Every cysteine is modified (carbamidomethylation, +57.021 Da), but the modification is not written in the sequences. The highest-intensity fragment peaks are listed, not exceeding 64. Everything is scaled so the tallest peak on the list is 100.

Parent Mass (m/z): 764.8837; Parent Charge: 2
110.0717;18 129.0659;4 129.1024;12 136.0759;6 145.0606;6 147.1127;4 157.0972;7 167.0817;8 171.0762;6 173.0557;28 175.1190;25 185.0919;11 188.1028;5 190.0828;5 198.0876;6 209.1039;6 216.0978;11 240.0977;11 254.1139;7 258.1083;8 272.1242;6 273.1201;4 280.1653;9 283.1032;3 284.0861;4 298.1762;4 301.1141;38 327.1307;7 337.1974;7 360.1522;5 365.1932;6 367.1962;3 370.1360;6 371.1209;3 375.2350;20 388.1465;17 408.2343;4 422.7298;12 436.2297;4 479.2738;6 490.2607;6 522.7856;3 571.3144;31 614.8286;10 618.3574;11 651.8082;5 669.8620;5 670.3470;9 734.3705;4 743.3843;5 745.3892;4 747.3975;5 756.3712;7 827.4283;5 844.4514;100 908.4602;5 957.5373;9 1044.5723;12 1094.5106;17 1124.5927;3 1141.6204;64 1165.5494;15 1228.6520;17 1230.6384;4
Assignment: (+43.01)-EQSPSLPEKDTVR
Match probability: 99%
Not ruled out: none
Molecular formula: C63H105N19O25; Precursor mass error: -0.0 ppm; Order not shown by the fragments: T11-V12
Identified fragments: 145.0606: a1+; 157.0972: int. SP-CO; 167.0817: int. SP-H2O; 173.0557: b1+; 175.1190: y1+; 185.0919: int. SP; 188.1028: int. QS-CO; 198.0876: int. QS-H2O; 216.0978: int. QS; 254.1139: int. SPS-H2O; 272.1242: int. SPS; 273.1201: a2+; 280.1653: int. PSL-H2O; 283.1032: b2-H2O+; 284.0861: b2-NH3+; 298.1762: int. PSL; 301.1141: b2+; 360.1522: a3+; 370.1360: b3-H2O+; 371.1209: b3-NH3+; 375.2350: y3+; 388.1465: b3+; 422.7298: y7++; 479.2738: y8++; 490.2607: y4+; 522.7856: y9++; 571.3144: y10++; 614.8286: y11++; 618.3574: y5+; 670.3470: y12-NH3++; 747.3975: y6+; 756.3712: p-NH3++; 827.4283: y7-NH3+; 844.4514: y7+; 957.5373: y8+; 1044.5723: y9+; 1124.5927: y10-NH3+; 1141.6204: y10+; 1228.6520: y11+

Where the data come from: Organism: Homo sapiens. Conditions of this sample: material: lung tissue; clinical group: adjacent non-tumor lung; method: label-free LC-MS/MS, Q Exactive, basic reversed-phase fractionation; fraction: bRPLC fraction 11. Protein digestion was performed with trypsin. The fragments were produced by HCD.